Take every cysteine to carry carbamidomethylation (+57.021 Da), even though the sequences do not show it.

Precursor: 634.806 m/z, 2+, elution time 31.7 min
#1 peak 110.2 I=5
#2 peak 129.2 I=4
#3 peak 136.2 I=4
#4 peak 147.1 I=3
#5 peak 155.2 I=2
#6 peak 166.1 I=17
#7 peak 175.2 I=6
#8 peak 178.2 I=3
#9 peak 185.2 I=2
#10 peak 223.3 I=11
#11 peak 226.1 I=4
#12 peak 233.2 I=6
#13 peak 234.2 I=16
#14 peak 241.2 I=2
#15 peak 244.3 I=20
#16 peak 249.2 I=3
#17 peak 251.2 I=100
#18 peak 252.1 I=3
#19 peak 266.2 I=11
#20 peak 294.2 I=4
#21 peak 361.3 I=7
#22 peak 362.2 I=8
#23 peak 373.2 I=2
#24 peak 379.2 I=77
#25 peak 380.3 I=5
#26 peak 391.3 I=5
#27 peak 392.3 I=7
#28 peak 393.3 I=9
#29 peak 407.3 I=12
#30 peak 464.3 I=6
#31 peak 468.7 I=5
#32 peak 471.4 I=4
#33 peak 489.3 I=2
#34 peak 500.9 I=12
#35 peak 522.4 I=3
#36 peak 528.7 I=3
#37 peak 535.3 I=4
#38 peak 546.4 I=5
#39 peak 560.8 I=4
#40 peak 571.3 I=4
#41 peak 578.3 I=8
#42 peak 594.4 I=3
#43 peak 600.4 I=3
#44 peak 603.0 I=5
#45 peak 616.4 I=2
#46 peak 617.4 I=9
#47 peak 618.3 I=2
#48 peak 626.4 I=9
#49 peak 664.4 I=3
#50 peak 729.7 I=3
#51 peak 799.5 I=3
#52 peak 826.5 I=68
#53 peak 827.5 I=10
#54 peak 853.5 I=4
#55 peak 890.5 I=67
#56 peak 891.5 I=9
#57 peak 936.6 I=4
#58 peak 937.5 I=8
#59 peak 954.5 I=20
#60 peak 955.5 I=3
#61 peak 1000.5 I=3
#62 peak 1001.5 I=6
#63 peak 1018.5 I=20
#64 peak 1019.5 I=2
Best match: LHQPEEAAAM[Oxidation]R
Est. probability: 0.99
Mods: oxidation on M10; Explained intensity: 57%; Bond coverage: 8 of 10; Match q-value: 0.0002; Observed mass: 1267.597 Da; Order taken from the database: P4-E5, A9-M10
Interpreted peaks: 110.2 [Imm-H]; 175.2 [y1]; 223.3 [a2]; 233.2 [b2-H2O]; 234.2 [b2-NH3]; 251.2 [b2]; 361.3 [b3-H2O]; 362.2 [b3-NH3]; 379.2 [b3]; 380.3 [b3 M+1]; 393.3 [y3]; 464.3 [y4]; 500.9 [y9-H2O^2]; 535.3 [y5]; 578.3 [y10^2]; 664.4 [y6]; 890.5 [y8]; 891.5 [y8 M+1]; 1000.5 [y9-H2O]; 1001.5 [y9-NH3]; 1018.5 [y9]; 1019.5 [y9 M+1]

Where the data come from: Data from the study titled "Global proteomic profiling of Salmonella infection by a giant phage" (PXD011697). The sample was obtained from Salmonella phage SPN3US. Sample details: material: cells; medium: M9CA medium with glucose. The peptides come from proteins digested with trypsin. Instrument | Orbitrap Fusion Lumos. The fragment scans are low resolution (about ±0.5 m/z).